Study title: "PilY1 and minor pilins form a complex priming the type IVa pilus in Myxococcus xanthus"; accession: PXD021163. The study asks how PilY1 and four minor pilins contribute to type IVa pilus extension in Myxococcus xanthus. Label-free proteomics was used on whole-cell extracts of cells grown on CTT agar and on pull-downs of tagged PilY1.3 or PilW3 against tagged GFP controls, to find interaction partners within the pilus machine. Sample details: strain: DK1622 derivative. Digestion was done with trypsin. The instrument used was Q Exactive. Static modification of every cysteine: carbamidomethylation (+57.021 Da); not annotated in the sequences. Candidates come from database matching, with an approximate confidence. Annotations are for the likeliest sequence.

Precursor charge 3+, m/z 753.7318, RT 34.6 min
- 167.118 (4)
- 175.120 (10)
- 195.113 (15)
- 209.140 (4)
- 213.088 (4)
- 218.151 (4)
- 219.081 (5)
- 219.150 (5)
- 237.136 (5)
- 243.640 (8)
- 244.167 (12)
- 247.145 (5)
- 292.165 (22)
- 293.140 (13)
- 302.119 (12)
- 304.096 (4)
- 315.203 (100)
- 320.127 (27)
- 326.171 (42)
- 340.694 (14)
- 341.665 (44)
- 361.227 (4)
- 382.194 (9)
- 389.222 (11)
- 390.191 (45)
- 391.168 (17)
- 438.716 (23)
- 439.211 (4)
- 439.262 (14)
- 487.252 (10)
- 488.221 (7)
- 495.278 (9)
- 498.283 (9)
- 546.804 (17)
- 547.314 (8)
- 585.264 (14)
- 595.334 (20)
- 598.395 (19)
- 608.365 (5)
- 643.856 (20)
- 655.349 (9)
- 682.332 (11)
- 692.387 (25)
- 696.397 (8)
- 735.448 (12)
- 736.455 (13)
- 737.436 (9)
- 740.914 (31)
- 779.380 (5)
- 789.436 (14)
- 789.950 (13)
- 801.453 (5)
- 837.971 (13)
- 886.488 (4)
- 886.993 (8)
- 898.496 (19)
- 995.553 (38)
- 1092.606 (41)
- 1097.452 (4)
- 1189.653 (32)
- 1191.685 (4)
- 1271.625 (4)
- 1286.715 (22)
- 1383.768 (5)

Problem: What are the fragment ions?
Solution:
- y2, 244.167
- y8, 801.453
- y9, 898.496
- y10, 995.553
- y10++, 498.283
- y11, 1092.606
- y11++, 546.804
- y12, 1189.653
- y12++, 595.334
- y13, 1286.715
- y13++, 643.856
- y14, 1383.768
- y14++, 692.387
- y15++, 740.914
- y16++, 789.436
- y17++, 837.971
- y18++, 886.488
- b3, 320.127
- b4, 391.168
- b5, 488.221
- b6, 585.264
- b7, 682.332
- b8, 779.380
- b3-H2O, 302.119
- internal PP-CO, 167.118
- internal PP, 195.113
- internal M[+15.9949]A, 219.081
- internal PPP, 292.165
- internal PPPP, 389.222
- y18++ isotope, 886.993

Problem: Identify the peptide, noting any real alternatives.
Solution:
1. ATM[+15.9949]APPPPPPPPPPPPASSSKPK, probability 99%